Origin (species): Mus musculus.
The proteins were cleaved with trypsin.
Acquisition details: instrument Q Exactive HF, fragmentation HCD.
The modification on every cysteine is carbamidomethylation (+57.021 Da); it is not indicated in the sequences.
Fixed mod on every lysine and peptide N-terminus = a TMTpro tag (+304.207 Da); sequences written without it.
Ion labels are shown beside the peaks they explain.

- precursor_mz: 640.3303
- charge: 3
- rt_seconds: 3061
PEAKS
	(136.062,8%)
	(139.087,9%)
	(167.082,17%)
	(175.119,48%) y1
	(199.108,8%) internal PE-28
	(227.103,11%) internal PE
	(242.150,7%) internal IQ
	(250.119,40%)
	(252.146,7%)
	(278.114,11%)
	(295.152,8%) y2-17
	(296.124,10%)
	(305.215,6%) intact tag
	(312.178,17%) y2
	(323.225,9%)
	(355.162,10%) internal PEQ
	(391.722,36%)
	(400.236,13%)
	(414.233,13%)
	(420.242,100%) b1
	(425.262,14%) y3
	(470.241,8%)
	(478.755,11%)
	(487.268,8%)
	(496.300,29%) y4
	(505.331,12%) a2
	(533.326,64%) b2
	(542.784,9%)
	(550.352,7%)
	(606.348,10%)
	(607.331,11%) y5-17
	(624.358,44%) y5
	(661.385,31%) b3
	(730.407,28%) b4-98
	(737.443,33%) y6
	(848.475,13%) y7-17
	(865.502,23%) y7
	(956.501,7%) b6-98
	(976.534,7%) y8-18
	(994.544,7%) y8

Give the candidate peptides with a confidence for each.
DIQS[+79.9663]PEQIQALHR 99%

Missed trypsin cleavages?
Count: 0.